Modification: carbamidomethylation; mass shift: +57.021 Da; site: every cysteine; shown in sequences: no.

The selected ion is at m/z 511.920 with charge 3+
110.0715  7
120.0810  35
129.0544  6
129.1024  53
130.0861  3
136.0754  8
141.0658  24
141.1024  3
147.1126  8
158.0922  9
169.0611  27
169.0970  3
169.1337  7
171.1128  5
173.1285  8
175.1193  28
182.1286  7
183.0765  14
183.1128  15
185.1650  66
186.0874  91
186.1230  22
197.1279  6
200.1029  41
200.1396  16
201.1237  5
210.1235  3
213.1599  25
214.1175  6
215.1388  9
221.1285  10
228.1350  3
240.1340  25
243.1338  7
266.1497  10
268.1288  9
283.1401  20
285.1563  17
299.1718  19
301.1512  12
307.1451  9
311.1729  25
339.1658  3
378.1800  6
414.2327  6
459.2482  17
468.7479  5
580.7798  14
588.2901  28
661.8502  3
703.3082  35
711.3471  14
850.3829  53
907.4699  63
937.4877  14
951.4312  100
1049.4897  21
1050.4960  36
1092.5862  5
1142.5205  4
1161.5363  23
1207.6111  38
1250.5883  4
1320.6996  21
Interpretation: ANVAQVTFDEFHR
Certainty: 0.99
Monoisotopic mass: 1532.7372 Da
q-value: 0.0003
Taxon: Nematostella vectensis
Measured neutral mass: 1532.738 Da
Stretches of unproven order: A1-N2, A4-Q5, F11-H12
Matched peaks:
ion	m/z
y7	951.4312
b2	186.0874
y6	850.3829
int AQ	200.1029
y8	1050.4960
imm F	120.0810
y5	703.3082
y4	588.2901
y1	175.1193
b2-NH3	169.0611
y9-NH3	1161.5363
int NV-CO	186.1230
int VAQ	299.1718
b3	285.1563
y3	459.2482
int QV-CO	200.1396
int VT-H2O	183.1128
y9-H2O++	580.7798
a2	158.0922
b3-NH3	268.1288
int VT-CO	173.1285
imm H	110.0715
int NV	214.1175
int VT	201.1237
int VA	171.1128
int QV	228.1350
b4-NH3	339.1658

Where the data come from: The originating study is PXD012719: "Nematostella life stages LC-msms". organism=Nematostella vectensis. Proteolysis was carried out with trypsin. The spectra were recorded on Q Exactive. Fragment m/z values are singly charged equivalents where a charge could be assigned, and as recorded otherwise.